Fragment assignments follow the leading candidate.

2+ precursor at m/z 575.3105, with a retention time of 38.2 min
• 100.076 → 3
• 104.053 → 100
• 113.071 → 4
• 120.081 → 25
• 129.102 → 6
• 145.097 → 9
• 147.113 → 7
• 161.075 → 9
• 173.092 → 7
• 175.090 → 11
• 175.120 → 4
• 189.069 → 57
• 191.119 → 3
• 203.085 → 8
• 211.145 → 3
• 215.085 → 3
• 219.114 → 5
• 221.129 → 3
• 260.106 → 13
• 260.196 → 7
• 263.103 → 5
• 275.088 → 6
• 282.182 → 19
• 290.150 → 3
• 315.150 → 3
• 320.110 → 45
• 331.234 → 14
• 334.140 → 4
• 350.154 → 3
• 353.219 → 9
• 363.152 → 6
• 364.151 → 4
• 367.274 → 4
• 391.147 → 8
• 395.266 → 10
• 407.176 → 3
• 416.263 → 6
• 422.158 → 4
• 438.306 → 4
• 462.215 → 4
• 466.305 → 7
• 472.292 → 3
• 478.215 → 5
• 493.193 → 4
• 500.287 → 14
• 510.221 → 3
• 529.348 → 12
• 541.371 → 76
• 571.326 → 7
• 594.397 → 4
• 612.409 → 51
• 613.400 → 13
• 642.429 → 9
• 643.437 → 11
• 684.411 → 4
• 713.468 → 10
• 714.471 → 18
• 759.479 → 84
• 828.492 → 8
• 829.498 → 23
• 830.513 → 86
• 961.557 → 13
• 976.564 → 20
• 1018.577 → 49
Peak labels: M immonium (104.053) | F immonium (120.081) | y1-H2O (129.102) | y1 (147.113) | a2 (161.075) | internal MA-CO (175.090) | b2 (189.069) | internal AF-CO (191.119) | internal MA (203.085) | internal PL (211.145) | internal AF (219.114) | internal GMA (260.106) | y2 (260.196) | internal APL (282.182) | internal AFA (290.150) | b3 (320.110) | y3 (331.234) | internal MAF (350.154) | internal APLA (353.219) | a4 (363.152) | b4 (391.147) | internal PLAL (395.266) | internal GMAF (407.176) | y5 (541.371) | y6 (612.409) | y7 (759.479) | y8 (830.513) | y9 (961.557) | y10 (1018.577)
Proposed peptide: MGMAFAPLALK - confident, 99%
Modifications: none | Matched intensity: 74% | Bonds covered: 9 of 10 | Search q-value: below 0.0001 | Source protein: 3-phosphoshikimate 1-carboxyvinyltransferase (aroA, F0RDQ4) | Residues: 367-377
Likely interfering peptide: ATFDALLQIR, 2+, precursor 574.33. Ions: b2 (173.092) | y1 (175.120) | y3 (416.263) | y4 (529.348) | y5 (642.429) | y6 (713.468) | y7 (828.492)

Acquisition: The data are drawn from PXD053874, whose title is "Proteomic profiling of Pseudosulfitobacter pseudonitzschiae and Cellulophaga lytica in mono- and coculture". The study's record names Cellulophaga lytica and Pseudosulfitobacter pseudonitzschiae. The peptides come from proteins digested with trypsin. How were the spectra acquired? On Orbitrap Exploris 480, using HCD.